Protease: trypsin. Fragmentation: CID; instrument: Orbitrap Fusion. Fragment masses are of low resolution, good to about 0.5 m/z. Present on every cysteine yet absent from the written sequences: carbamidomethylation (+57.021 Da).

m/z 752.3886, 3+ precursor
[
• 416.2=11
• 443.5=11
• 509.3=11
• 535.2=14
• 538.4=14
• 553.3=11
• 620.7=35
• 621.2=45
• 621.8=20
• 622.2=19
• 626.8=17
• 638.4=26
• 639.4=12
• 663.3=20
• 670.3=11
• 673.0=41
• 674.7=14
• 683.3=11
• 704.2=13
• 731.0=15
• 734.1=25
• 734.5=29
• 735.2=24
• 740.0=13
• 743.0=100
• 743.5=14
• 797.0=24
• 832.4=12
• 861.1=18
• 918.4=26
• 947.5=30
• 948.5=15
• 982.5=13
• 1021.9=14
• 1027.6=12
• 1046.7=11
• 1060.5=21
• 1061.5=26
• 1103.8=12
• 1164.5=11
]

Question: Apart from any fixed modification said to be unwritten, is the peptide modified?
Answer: No modifications to list.

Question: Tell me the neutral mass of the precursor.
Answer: Computed: 2254.144 Da. Method: (m/z − 1.00728) × 3.

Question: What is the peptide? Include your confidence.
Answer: YGAQDGAVGALPKPVAPSAEQTK, 0.99

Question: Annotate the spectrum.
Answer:
918.4  y19++
797.0  b17++ or y16++
663.3  y6 or b7
861.1  y18++
626.8  y12++
535.2  b5
982.5  y20++
1027.6  y10
832.4  y17++
683.3  y13++
416.2  y8++